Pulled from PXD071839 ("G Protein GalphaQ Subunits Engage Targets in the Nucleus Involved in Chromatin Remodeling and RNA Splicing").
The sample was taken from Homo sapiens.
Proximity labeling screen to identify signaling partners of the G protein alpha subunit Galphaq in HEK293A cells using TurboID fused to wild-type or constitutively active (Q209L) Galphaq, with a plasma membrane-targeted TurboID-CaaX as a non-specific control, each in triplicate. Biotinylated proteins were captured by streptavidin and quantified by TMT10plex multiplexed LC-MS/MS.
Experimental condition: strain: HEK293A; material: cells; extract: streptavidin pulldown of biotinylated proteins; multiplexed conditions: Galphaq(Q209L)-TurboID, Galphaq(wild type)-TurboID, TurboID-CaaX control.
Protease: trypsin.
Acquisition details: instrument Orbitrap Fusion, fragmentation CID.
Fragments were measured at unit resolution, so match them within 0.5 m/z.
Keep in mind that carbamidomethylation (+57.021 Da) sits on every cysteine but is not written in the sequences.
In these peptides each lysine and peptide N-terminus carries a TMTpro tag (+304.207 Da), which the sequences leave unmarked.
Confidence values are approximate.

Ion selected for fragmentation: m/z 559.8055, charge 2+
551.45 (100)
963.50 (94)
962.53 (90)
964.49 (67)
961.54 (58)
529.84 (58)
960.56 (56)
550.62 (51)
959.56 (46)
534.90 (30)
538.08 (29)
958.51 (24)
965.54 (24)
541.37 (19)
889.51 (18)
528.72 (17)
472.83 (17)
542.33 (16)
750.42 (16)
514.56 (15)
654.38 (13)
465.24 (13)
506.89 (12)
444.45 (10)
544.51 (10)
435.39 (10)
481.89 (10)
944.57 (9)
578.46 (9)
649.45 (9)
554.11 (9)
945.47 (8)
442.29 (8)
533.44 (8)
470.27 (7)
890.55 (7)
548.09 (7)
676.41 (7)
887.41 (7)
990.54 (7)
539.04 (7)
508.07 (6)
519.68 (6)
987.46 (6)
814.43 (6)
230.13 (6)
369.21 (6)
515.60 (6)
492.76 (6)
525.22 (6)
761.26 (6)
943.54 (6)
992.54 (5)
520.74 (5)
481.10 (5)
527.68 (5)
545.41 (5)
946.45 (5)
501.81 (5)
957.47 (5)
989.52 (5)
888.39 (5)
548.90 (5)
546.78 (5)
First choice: CLATHGR, probable, 95%
Calculated mass: 1117.5987 Da; Matched intensity: 17%; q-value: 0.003; Species: Homo sapiens; Precursor neutral mass: 1117.596 Da
Fragment ions: 369.21 -> y3, 444.45 -> b5²⁺, 465.24 -> b1, 470.27 -> y4, 472.83 -> b6²⁺, 541.37 -> y5, 550.62 -> prec-H2O²⁺, 578.46 -> b2, 649.45 -> b3, 654.38 -> y6, 750.42 -> b4, 887.41 -> b5, 888.39 -> b5 13C, 944.57 -> b6